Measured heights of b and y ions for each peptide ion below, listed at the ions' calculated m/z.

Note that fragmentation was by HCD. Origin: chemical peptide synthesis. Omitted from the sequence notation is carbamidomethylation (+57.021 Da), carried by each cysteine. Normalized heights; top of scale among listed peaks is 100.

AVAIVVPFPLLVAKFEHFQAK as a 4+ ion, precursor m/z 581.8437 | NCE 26
171.113 32 b2+
242.150 24 b3+
247.142 1 y4++
355.234 9 b4+
439.915 1 y11+++
454.302 7 b5+
509.961 13 y13+++
517.775 1 y8++
553.293 2 y9++
553.371 5 b6+
558.984 3 y14+++
591.335 63 y15+++
602.827 3 y10++
624.357 28 y16+++
659.369 6 y11++
715.911 5 y12++
764.438 35 y13++
837.972 4 y14++
886.498 100 y15++
936.033 18 y16++
985.567 16 y17++

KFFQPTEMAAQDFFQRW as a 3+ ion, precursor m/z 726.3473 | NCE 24
205.097 100 y1+
361.198 14 y2+
489.257 14 y3+
505.244 7 b8++
513.743 7 y7++
540.763 15 b9++
549.262 7 y8++
551.298 16 b4+
576.281 9 b10++
636.325 21 y4+
648.350 7 b5+
697.824 10 b12++
771.358 4 b13++
783.394 16 y5+
878.441 13 b7+
898.421 28 y6+
986.972 67 b16++
1009.481 14 b8+
1026.479 15 y7+
1080.518 14 b9+
1097.516 8 y8+
1151.555 11 b10+

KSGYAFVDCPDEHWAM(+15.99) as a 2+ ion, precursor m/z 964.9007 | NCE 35
166.053 100 y1+
216.134 12 b2+
237.090 25 y2+
273.156 12 b3+
423.170 26 y3+
436.219 15 b4+
507.256 25 b5+
560.229 30 y4+
654.325 25 b6+
689.271 13 y5+
753.393 29 b7+
753.820 47 b13++
846.859 12 b14++
868.420 31 b8+
1028.451 15 b9+
1061.381 9 y8+
1176.408 11 y9+
1240.530 10 b11+
1275.477 5 y10+
1369.573 16 b12+

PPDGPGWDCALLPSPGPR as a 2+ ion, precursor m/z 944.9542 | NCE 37
175.119 8 y1+
195.113 3 b2+
272.172 4 y2+
310.140 26 b3+
367.161 19 b4+
426.246 30 y4+
513.278 7 y5+
521.235 3 b6+
610.331 100 y6+
723.415 41 y7+
761.877 7 y14++
790.388 4 y15++
822.342 15 b8+
836.499 25 y8+
896.428 11 y17++
907.536 25 y9+
982.372 2 b9+
1053.409 6 b10+
1067.567 70 y10+
1166.494 9 b11+
1182.594 70 y11+
1279.578 6 b12+
1368.673 20 y12+
1425.694 21 y13+
1522.747 22 y14+
1579.769 29 y15+
1694.796 13 y16+
1791.848 8 y17+

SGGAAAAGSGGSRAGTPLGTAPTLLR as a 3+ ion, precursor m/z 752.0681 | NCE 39
145.061 15 b2+
175.119 100 y1+
202.082 68 b3+
273.119 33 b4+
288.203 11 y2+
344.156 20 b5+
401.287 42 y3+
415.194 9 b6+
486.231 3 b7+
599.388 16 y5+
657.313 4 b17++
670.425 5 y6+
784.449 7 y16++
812.960 9 y17++
828.494 19 y8+
856.476 14 y18++
884.987 40 y19++
920.505 43 y20++
956.024 35 y21++
991.543 21 y22++
1038.631 23 y10+
1196.700 9 y12+
1267.737 6 y13+